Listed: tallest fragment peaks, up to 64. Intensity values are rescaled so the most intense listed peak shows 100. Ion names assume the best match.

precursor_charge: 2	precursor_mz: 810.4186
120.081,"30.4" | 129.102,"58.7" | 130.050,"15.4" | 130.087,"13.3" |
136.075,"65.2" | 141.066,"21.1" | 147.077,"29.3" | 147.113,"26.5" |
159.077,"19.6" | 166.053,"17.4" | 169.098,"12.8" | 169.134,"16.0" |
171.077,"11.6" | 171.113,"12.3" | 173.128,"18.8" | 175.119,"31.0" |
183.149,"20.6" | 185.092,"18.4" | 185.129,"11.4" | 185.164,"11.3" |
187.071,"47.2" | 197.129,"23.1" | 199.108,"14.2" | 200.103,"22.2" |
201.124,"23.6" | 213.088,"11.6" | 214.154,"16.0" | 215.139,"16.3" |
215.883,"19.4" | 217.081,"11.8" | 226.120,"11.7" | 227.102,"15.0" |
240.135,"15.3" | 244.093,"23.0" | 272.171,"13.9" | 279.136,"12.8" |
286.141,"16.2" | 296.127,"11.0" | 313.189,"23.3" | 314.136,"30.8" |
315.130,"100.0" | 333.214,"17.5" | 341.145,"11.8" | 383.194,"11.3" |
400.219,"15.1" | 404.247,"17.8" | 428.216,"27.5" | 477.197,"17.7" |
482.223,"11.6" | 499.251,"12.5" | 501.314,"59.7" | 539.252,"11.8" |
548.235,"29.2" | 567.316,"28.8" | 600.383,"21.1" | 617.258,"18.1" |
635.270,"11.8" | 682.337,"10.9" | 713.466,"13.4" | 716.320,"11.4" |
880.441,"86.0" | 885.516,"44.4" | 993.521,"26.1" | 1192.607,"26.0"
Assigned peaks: 147.113 is y1 +K, 333.214 is y3 +SV, 404.247 is y4 +A, 567.316 is y5 +Y, 682.337 is y6 +D, 880.441 is y8 +PT, 993.521 is y9 +L, 1192.607 is y11 +AQ, 187.071 is b2 +AD, 315.130 is b3 +Q, 428.216 is b4 +I, 499.251 is b5 +A, 129.102 is y1-H2O, 130.087 is y1-NH3, 383.194 is y7-H2O 2+, 482.223 is b5-NH3, 159.077 is a2, 400.219 is a4, 296.127 is PTD-H2O internal, 313.189 is QIA internal, 314.136 is PTD internal, 477.197 is PTDY internal, 548.235 is PTDYA internal, 635.270 is PTDYAS internal, 136.075 is imm. Y
Candidate sequences: {"ADQIAQLPTDYASVK": 0.99}
Mods: none
Elemental formula: C71H114N18O25
Theoretical neutral mass: 1618.8203 Da
Precursor error: +1.5 ppm
Bond coverage: 11 of 14
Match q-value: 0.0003
Precursor neutral mass: 1618.823 Da
Specificity: one end was not made by the enzyme
Residues whose order the peaks leave open: A1-D2, P8-T9, S13-V14

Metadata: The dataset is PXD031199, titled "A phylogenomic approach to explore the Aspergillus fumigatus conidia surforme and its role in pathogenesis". Sample details: material: conidial surface peptides (trypsin shaving); medium: potato dextrose agar. Cleaved with trypsin. Data were collected on Q Exactive HF.